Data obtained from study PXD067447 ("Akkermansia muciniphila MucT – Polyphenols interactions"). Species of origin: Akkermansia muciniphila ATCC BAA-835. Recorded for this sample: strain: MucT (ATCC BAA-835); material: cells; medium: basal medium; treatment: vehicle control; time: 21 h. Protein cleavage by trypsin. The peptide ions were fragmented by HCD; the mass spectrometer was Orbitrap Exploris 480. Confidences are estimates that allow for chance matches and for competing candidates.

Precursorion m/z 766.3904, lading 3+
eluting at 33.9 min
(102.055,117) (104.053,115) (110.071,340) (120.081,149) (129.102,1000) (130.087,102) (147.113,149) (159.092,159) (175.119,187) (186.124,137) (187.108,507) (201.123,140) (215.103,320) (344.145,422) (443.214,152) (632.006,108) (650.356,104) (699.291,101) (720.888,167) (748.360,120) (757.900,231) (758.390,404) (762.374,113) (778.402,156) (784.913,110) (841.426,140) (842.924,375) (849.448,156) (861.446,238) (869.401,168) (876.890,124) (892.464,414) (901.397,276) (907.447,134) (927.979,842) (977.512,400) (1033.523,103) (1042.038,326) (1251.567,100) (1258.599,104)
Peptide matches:
* DVEVAVEDISKETRHDLWR (prob. 90%)
Modifications: none | Chemical formula: C99H157N29O34 | Calculated mass: 2296.1448 Da | Precursor mass error: +2.0 ppm | Organism: Akkermansia muciniphila | Neutral mass: 2296.149 Da | Stretches of unproven order: D1-V2, I9-W18
Marked peaks:
y_15++: 927.979
a_2: 187.108
b_3: 344.145
y_14++: 892.464
y_16++: 977.512
y_13++: 842.924
immonium H: 110.071
y_17++: 1042.038
b_2: 215.103
y_1: 175.119
y_11++: 720.888
immonium W: 159.092
y_12++: 778.402
b_4: 443.214
IS internal: 201.123
immonium E: 102.055
y_17-NH3++: 1033.523